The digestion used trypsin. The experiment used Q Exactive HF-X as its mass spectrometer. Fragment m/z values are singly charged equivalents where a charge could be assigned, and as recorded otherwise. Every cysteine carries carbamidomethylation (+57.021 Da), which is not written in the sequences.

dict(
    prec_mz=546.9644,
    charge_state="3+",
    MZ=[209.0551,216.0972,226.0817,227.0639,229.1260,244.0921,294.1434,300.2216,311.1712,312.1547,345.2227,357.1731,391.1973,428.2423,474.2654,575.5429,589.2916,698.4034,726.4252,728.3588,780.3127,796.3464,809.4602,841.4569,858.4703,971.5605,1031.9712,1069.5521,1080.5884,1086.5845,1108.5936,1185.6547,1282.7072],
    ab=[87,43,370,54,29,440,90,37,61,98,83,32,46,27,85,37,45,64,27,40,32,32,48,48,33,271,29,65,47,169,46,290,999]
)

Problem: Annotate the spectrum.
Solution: 216.0972 (a2) | 226.0817 (b2-H2O) | 227.0639 (b2-NH3) | 229.1260 (y2-NH3) | 244.0921 (b2) | 312.1547 (PVD internal) | 345.2227 (y3) | 357.1731 (b3) | 428.2423 (y11^3) | 474.2654 (y4) | 589.2916 (y5) | 698.4034 (y12^2) | 728.3588 (y6-NH3) | 841.4569 (y7-NH3) | 858.4703 (y7) | 971.5605 (y8) | 1069.5521 (y9-NH3) | 1086.5845 (y9) | 1185.6547 (y10) | 1282.7072 (y11)

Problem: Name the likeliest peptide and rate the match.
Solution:
1) ENLPVDLIRDEVAR	confident